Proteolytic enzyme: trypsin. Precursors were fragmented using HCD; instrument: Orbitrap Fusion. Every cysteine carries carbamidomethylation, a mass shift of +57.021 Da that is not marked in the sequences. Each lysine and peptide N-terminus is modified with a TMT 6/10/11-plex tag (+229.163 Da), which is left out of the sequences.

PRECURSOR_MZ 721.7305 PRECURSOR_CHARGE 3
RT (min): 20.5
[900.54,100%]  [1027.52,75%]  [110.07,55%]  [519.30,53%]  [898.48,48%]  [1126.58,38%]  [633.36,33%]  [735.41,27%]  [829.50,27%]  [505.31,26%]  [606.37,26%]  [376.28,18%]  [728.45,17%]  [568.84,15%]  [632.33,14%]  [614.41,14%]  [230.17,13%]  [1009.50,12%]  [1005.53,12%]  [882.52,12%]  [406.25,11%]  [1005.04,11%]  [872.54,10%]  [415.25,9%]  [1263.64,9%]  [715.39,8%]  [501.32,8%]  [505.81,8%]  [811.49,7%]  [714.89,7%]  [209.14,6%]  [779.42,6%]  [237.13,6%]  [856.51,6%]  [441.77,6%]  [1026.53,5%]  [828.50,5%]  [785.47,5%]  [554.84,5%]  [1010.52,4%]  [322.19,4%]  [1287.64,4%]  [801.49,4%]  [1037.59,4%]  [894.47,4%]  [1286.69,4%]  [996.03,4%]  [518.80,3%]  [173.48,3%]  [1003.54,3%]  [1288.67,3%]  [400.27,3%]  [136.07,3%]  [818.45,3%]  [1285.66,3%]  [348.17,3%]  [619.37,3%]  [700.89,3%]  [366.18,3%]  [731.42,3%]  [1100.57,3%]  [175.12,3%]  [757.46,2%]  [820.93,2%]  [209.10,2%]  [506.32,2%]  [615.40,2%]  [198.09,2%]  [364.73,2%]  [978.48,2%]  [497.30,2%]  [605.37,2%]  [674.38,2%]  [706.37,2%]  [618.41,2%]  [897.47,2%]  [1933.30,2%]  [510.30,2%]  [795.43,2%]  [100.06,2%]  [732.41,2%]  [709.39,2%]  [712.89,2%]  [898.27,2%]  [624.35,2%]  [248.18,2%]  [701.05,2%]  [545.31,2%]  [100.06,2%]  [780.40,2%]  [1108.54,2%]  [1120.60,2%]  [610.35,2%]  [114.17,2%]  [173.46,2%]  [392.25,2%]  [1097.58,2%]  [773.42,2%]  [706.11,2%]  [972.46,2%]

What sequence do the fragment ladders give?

Charge 3+ and m/z 721.7305 put the neutral mass of the precursor at 2162.170 Da.

We read the y series from the C-terminus, starting from water plus a proton (19.018):
y1 376.28: +357.26 = K(+229.16)
y3 606.37: +230.09 = maybe E + T, or M + V; order not shown
y4 735.41: +129.04 = E
y5 898.48: +163.07 = Y
y6 1027.52: +129.04 = E
y7 1126.58: +99.06 = V
y8 1263.64: +137.06 = H
MH+ minus the last y ion: 899.54 = a stretch of undetermined residues

b series, reading in from the N-terminus, initial value a proton (1.007):
b2 400.27: +399.26 = maybe A + V, or G + L/I, after taking off the terminal +229.16; order not shown
b3 501.32: +101.05 = T
b4 614.41: +113.09 = L/I
b5 728.45: +114.04 = N
b6 829.50: +101.05 = T
b7 900.54: +71.04 = A
b8 1037.59: +137.05 = H

That gives [399.26 Da]TLNTAHVEYE[230.09 Da]K; these steps do not settle the rest. I and L are not distinguished.

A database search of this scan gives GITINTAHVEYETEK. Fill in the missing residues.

399.26 Da is [TMT6plex]-GI, whose residues add up to 399.268.
230.09 Da is TE, whose residues add up to 230.090.
Total: 2162.162 Da calculated, 2162.170 Da from the precursor.

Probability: 99%
Peak assignments:
- 376.28: y1
- 606.37: y3
- 735.41: y4
- 898.48: y5
- 1027.52: y6
- 1126.58: y7
- 1263.64: y8
- 632.33: y8^2
- 400.27: b2
- 501.32: b3
- 614.41: b4
- 728.45: b5
- 829.50: b6
- 900.54: b7
- 1037.59: b8
- 519.30: b8^2
- 568.84: b9^2
- 633.36: b10^2
- 714.89: b11^2
- 779.42: b12^2
- 1009.50: y6-H2O
- 811.49: b6-H2O
- 882.52: b7-H2O
- 510.30: b8-H2O^2
- 624.35: b10-H2O^2
- 820.93: b13-H2O^2
- 872.54: a7
- 209.10: internal AH
- 209.14: internal HV-CO
- 237.13: internal HV
- 348.17: internal HVE-H2O
- 366.18: internal HVE
- 110.07: immonium H
- 136.07: immonium Y
- 230.17: whole tag
- 715.39: b11^2+i